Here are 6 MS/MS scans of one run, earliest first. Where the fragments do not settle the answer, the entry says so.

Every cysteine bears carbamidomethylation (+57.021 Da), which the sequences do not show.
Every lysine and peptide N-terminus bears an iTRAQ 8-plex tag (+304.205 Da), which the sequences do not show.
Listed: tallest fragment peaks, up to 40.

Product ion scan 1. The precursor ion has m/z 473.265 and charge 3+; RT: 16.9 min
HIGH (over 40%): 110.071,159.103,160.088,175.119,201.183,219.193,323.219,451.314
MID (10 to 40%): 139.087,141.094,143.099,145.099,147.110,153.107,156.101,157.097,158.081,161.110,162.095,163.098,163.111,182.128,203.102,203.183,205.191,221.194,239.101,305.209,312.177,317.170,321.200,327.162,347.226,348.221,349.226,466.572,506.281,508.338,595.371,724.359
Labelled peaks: 451.31 (y1) | 508.34 (y2) | 595.37 (y3) | 506.28 (b2) | 724.36 (b4) | 305.21 (intact tag)
Best candidate: SNM(+15.99)AVSGK
Estimated confidence: very likely
Matched intensity: 14%
Measured neutral mass: 1416.773 Da

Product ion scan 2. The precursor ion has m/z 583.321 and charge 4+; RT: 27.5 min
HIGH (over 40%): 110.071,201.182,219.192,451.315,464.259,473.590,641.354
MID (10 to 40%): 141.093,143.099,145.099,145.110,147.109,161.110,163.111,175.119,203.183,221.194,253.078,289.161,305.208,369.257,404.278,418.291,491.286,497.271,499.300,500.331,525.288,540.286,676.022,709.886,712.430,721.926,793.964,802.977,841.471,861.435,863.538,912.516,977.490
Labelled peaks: 451.32 (y1) | 712.43 (y4) | 841.47 (y5) | 912.52 (y6) | 525.29 (y7^2+) | 491.29 (b1) | 641.35 (b5^2+) | 709.89 (b6^2+) | 473.59 (b6^3+) | 497.27 (b7^3+) | 540.29 (b8^3+) | 110.07 (imm(H))
Best candidate: WQKDDHAEGGFK
Estimated confidence: near certain
Matched intensity: 37%
Measured neutral mass: 2329.255 Da

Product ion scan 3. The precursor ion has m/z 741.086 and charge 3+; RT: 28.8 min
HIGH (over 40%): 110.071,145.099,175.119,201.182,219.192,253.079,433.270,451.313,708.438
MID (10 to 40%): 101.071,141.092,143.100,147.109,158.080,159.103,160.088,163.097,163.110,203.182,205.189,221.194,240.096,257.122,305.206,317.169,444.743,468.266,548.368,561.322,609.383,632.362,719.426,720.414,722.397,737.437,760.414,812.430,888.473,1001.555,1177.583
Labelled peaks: 451.31 (y1) | 609.38 (y3) | 737.44 (y4) | 433.27 (b1) | 561.32 (b2) | 632.36 (b3) | 760.41 (b4) | 888.47 (b5) | 1001.56 (b6) | 719.43 (y4-H2O) | 720.41 (y4-NH3) | 722.40 (y10-H2O^2+) | 101.07 (imm(Q)) | 305.21 (intact tag)
Best candidate: QQAQQLQQQVQGTK
Estimated confidence: near certain
Matched intensity: 32%
Measured neutral mass: 2220.236 Da

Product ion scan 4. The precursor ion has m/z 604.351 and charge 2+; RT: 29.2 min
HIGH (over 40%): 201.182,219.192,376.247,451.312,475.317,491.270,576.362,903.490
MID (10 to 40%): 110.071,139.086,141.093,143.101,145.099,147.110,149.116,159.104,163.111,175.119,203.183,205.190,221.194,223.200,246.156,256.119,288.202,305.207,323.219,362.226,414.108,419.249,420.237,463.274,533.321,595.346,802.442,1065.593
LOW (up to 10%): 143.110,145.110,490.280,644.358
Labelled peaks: 175.12 (y1) | 246.16 (y2) | 802.44 (y7) | 595.35 (precursor-H2O^2+)
Best candidate: TSVLQEAR
Estimated confidence: very likely
Matched intensity: 8%
Measured neutral mass: 1206.687 Da

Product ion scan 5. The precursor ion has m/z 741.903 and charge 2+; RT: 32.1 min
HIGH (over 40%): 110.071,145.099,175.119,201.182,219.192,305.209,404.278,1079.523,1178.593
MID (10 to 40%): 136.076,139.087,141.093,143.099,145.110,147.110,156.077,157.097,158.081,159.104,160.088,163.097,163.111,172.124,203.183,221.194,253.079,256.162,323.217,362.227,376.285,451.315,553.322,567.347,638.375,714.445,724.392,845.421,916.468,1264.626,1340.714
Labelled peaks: 175.12 (y1) | 553.32 (y4) | 845.42 (y6) | 916.47 (y7) | 1079.52 (y8) | 404.28 (b1) | 567.35 (b2) | 638.38 (b3) | 376.29 (a1) | 110.07 (imm(H)) | 136.08 (imm(Y))
Best candidate: VYAYELQHR
Estimated confidence: near certain
Matched intensity: 37%
Measured neutral mass: 1481.791 Da

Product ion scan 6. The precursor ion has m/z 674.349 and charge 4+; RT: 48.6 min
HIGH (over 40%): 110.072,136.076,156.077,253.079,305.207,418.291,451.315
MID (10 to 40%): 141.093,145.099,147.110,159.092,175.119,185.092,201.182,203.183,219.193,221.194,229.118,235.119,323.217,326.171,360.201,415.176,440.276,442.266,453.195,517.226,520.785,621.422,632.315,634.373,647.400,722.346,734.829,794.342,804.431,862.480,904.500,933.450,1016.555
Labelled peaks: 175.12 (y1) | 632.32 (y5) | 634.37 (b3) | 862.48 (b5) | 110.07 (imm(H)) | 136.08 (imm(Y))
Best candidate: TVELDLPLDPHTTYYPTCVR
Estimated confidence: toss-up
Measured neutral mass: 2693.367 Da

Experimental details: Sample species: Penaeus vannamei. Experimental condition: material: hepatopancreas; treatment: white spot syndrome virus infection; time: 12 h post infection. For digestion, trypsin was used. The peptides were measured on Q Exactive HF.